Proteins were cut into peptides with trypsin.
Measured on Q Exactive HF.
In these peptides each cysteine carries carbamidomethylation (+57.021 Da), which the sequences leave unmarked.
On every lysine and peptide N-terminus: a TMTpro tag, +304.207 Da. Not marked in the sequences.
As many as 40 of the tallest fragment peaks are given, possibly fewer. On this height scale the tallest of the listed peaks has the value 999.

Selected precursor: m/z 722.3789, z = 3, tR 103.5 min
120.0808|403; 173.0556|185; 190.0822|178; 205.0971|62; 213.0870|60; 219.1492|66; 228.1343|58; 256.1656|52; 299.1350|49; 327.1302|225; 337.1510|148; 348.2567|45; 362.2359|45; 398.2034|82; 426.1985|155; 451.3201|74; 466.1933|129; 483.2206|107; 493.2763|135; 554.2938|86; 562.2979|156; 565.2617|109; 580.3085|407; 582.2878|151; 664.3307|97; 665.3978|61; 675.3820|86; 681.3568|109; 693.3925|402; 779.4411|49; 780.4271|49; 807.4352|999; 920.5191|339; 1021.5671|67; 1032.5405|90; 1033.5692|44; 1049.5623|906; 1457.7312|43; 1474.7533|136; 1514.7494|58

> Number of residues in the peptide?
18 amino acid residues.

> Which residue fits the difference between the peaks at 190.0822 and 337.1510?
gap=147.0688; residue=phenylalanine (F); residue mass=147.0684

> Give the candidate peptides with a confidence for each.
1) GMSLNLEPDNVGVVVFGN (confidence 0.99)

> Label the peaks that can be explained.
imm F (120.0808); y2-NH3 (173.0556); y2 (190.0822); internal FG (205.0971); internal PD (213.0870); internal LN (228.1343); internal VGV (256.1656); internal PDN (327.1302); y3 (337.1510); b1 (362.2359); internal PDNV (426.1985); internal PDNVG (483.2206); b2 (493.2763); b3-H2O (562.2979); b3 (580.3085); internal PDNVGV (582.2878); a4 (665.3978); b4-H2O (675.3820); b4 (693.3925); a5 (779.4411); b5 (807.4352); b6 (920.5191); a7 (1021.5671); b7-NH3 (1032.5405); b7 (1049.5623); b11-NH3 (1457.7312); b11 (1474.7533); b12-NH3 (1514.7494)

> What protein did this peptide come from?
ATP synthase F(1) complex subunit alpha, mitochondrial (Atp5f1a, P15999), residues 104 to 121 (not unique: other genes encoding it, 1).

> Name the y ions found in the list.
y2 and y3.